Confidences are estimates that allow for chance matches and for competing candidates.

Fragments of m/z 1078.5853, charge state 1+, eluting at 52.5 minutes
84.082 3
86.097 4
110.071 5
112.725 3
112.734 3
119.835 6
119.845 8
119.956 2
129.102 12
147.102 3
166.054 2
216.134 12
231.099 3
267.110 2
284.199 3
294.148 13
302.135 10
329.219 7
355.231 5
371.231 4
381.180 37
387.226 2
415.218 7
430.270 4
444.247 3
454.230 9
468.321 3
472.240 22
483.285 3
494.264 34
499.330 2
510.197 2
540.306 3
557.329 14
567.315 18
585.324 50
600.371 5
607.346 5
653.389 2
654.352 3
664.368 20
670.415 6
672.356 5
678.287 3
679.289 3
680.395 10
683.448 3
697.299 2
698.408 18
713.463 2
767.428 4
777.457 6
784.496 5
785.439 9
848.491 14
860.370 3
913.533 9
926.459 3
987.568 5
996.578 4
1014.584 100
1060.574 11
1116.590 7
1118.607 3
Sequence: TEAIGIISKM(ox)
P(correct): 99%
Modifications: oxidation on M10
Theoretical neutral mass: 1077.5740 Da
Error: +3.7 ppm
Share of listed intensity explained: 81%
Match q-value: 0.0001
Species: Homo sapiens
Peak labels:
84.082 3 immonium K-NH3
86.097 4 immonium L/I
110.071 5 unknown
112.725 3 unknown
112.734 3 unknown
119.835 6 unknown
119.845 8 unknown
119.956 2 unknown
129.102 12 unknown
147.102 3 unknown
166.054 2 y1
216.134 12 int. SK
231.099 3 b2
267.110 2 unknown
284.199 3 int. IGI
294.148 13 y2
302.135 10 b3
329.219 7 int. ISK
355.231 5 int. AIGI
371.231 4 int. GIIS
381.180 37 y3
387.226 2 a4
415.218 7 b4
430.270 4 unknown
444.247 3 a5
454.230 9 b5-H2O
468.321 3 unknown
472.240 22 b5
483.285 3 unknown
494.264 34 y4
499.330 2 unknown
510.197 2 unknown
540.306 3 unknown
557.329 14 a6
567.315 18 b6-H2O
585.324 50 b6
600.371 5 y6-CH4SO
607.346 5 y5
653.389 2 unknown
654.352 3 unknown
664.368 20 y6
670.415 6 a7
672.356 5 unknown
678.287 3 unknown
679.289 3 unknown
680.395 10 b7-H2O
683.448 3 unknown
697.299 2 unknown
698.408 18 b7
713.463 2 unknown
767.428 4 b8-H2O
777.457 6 y7
784.496 5 y8-CH4SO
785.439 9 b8
848.491 14 y8
860.370 3 unknown
913.533 9 b9
926.459 3 unknown
987.568 5 unknown
996.578 4 unknown
1014.584 100 precursor-CH4SO
1060.574 11 precursor-H2O
1116.590 7 unknown
1118.607 3 unknown

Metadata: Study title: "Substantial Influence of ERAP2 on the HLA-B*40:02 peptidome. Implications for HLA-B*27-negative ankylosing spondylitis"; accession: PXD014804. The origin of the sample is Homo sapiens. Undigested sample; no protease applied. These are HCD spectra acquired on Q Exactive.